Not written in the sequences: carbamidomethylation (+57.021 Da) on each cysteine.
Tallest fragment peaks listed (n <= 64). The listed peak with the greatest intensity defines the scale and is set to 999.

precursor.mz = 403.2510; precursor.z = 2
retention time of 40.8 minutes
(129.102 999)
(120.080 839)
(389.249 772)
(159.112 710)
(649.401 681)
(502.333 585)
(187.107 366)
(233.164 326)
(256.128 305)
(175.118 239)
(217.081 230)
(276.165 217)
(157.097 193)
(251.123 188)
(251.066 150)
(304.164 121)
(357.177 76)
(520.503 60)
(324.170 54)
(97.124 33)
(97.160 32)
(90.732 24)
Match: GVFLLTR [99%]
Modifications: none; Elemental formula: C38H64N10O9; Theoretical neutral mass: 804.4858 Da; Share of listed intensity explained: 65%; Bond coverage: 5 of 6; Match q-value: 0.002; Species: Mycolicibacterium smegmatis; Residues the ladder does not order: G1-V2
Peak annotations:
175.12	y1
276.17	y2
389.25	y3
502.33	y4
649.40	y5
157.10	b2
304.16	b3
129.10	a2
120.08	immonium F

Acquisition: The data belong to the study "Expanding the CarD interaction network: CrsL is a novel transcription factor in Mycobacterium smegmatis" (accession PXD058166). Sample species: Mycolicibacterium smegmatis. Conditions of this sample: material: cells; genotype: wild type (untagged); time: stationary phase (24 h); medium: Middlebrook 7H9 with 0.2% glycerol and 0.05% Tween 80; extract: anti-FLAG immunoprecipitation eluate. Cleaved with trypsin. Mass spectrometer: Orbitrap Fusion Lumos. Fragmentation method: HCD.